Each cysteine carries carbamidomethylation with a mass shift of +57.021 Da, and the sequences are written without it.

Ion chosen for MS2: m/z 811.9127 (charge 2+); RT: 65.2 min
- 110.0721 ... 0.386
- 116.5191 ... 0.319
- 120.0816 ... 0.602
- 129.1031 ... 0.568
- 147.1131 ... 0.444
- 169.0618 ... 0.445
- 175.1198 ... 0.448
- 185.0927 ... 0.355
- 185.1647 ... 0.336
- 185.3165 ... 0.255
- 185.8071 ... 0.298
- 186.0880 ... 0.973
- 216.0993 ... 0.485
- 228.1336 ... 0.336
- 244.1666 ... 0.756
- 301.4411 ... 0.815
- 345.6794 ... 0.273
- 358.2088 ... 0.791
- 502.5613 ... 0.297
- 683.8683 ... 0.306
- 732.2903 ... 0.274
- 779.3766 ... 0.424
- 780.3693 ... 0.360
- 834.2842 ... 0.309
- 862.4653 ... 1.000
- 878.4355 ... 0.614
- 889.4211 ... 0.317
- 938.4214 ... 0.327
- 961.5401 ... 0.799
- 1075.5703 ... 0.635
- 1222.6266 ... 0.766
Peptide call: GQSQFNVYEVINPK
Estimated probability: 75%
Other possibilities: GQSQFNVYEVLNPK (confidence 20%)
Neutral mass: 1621.811 Da
Fragment assignments (top candidate):
ion	m/z
y7	862.4653
b2	186.0880
y8	961.5401
y3	358.2088
y10	1222.6266
y2	244.1666
y9	1075.5703
imm(F)	120.0816
y1-H2O	129.1031
QS internal	216.0993
b2-NH3	169.0618
y1	147.1131
IN internal	228.1336

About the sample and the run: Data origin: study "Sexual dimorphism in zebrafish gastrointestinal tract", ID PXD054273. Sample source (organism): Danio rerio. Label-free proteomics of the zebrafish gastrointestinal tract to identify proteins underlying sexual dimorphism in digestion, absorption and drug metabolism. Recorded for this sample: material: gastrointestinal tract. enzyme=trypsin. The instrument in this experiment was Q Exactive HF; ions were fragmented by HCD.